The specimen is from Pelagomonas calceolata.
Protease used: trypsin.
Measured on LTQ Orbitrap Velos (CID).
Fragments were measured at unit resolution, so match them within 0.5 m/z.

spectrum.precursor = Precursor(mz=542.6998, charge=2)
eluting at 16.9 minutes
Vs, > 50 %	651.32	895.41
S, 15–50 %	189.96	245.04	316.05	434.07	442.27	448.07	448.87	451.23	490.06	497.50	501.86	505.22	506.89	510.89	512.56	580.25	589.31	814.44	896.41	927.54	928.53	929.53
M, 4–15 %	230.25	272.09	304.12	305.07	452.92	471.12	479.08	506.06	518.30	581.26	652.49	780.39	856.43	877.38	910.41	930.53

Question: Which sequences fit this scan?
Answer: [+42.0106]-M[+15.9949]DEAEM[+15.9949]ER, probability 99%

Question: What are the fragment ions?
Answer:
304.12  y2
451.23  y3
580.25  y4
651.32  y5
780.39  y6
895.41  y7
189.96  b1
305.07  b2
434.07  b3
505.22  b4
910.41  b7
877.38  y7-H2O
581.26  y4 isotope
652.49  y5 isotope
896.41  y7 isotope

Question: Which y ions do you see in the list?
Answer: y2, y3, y4, y5, y6 and y7.